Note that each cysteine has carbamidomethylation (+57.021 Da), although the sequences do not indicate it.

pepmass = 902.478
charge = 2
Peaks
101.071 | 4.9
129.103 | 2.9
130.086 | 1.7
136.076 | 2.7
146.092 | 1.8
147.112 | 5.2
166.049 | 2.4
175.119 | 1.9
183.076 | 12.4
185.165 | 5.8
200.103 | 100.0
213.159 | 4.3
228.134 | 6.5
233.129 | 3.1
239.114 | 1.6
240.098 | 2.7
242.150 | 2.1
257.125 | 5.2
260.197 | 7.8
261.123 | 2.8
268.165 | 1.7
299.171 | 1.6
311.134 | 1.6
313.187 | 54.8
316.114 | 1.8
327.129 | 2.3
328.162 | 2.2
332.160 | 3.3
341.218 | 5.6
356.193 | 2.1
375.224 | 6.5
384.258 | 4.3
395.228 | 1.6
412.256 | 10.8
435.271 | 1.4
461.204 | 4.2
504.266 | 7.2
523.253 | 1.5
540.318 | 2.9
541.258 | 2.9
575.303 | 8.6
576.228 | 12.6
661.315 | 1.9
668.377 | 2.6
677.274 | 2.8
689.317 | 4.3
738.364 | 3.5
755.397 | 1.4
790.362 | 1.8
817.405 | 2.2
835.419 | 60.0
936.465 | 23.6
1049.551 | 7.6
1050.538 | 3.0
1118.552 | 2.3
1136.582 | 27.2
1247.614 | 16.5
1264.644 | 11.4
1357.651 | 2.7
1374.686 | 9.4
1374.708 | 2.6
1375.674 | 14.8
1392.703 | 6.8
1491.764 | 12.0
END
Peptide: AQIVQQSLTPYAEDLK
Reliability: 99%
Modifications: none
Chemical formula: C80H130N20O27
Monoisotopic mass: 1802.9414 Da
Intensity explained: 92%
Backbone bonds with an ion: 14 of 15
Protein: Apolipoprotein A-IV (apoa4b.1, Q3B7G4)
Location: 215-230
Peak annotations: Imm-Q = 101.07, y1-H2O = 129.10, y1-NH3 = 130.09, Imm-Y = 136.08, y1 = 147.11, b2-NH3 = 183.08, internal IV-CO = 185.17, b2 = 200.10, internal IV = 213.16, internal VQ = 228.13, internal PY-CO = 233.13, internal QI = 242.15, internal QQ = 257.13, y2 = 260.20, internal PY = 261.12, b3 = 313.19, internal AED = 316.11, internal PYA = 332.16, internal QIV = 341.22, internal VQQ = 356.19, y3 = 375.22, a4 = 384.26, b4-NH3 = 395.23, b4 = 412.26, internal PYAE = 461.20, y4 = 504.27, b5 = 540.32, y5 = 575.30, internal PYAED = 576.23, b6 = 668.38, internal PYAEDL = 689.32, y6 = 738.36, b7 = 755.40, y7-H2O = 817.41, y7 = 835.42, y8 = 936.47, y9 = 1049.55, y10 = 1136.58, y11-NH3 = 1247.61, y11 = 1264.64, y12-H2O = 1374.69, y12-NH3 = 1375.67, y12 = 1392.70, y13 = 1491.76

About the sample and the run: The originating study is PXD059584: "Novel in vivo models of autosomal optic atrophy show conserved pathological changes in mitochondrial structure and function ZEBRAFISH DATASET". Sample from Danio rerio. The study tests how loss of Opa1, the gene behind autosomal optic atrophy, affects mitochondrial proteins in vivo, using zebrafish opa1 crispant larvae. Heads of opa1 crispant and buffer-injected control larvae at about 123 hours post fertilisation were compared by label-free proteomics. 25 larval heads lysed in LYSE buffer with beads and sonication; iST kit (PreOmics) digestion; C18 nano-LC (Ultimate 3000 RSLCnano) on Q Exactive, HCD; MaxQuant label-free quantification. Proteins were subjected to digestion with trypsin. Instrument for these spectra: Q Exactive. Multiply charged fragments may be listed at their singly charged m/z, since the data were charge-deconvoluted.